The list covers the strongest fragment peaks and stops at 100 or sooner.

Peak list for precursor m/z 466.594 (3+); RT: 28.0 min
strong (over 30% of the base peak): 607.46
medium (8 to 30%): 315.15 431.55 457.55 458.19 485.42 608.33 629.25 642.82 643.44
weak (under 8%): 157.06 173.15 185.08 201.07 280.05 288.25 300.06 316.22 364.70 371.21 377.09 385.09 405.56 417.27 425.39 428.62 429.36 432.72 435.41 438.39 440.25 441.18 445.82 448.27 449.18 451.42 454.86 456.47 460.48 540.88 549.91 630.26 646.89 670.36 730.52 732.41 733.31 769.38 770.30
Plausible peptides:
- IADELKVPDELR	very high, 99%
Intensity explained: 61%
Bonds covered: 7 of 11
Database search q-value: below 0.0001
Protein: Methionine--tRNA ligase (metG, A0AAC9QRZ1)
Order not shown by the fragments: P8-R12
Peak identities: 629.25 y5+, 315.15 y5++, 364.70 y6++, 428.62 y7++, 485.42 y8++, 549.91 y9++, 607.46 y10++, 642.82 y11++, 185.08 b2+, 670.36 b6+, 769.38 b7+, 385.09 b7++, 540.88 y9-H2O++, 630.26 y5+ isotope, 770.30 b7+ isotope

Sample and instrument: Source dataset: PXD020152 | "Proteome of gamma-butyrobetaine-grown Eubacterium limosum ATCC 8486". Species of origin: Eubacterium limosum. Sample details: strain: ATCC 8486; genome: CP019962.1; material: cells; treatment: gamma-butyrobetaine as growth substrate; dose: 50 mM; medium: defined anaerobic low salt medium. Peptides were generated by digestion with trypsin. Data were collected on Orbitrap Fusion. Fragment m/z values are accurate only to about 0.5.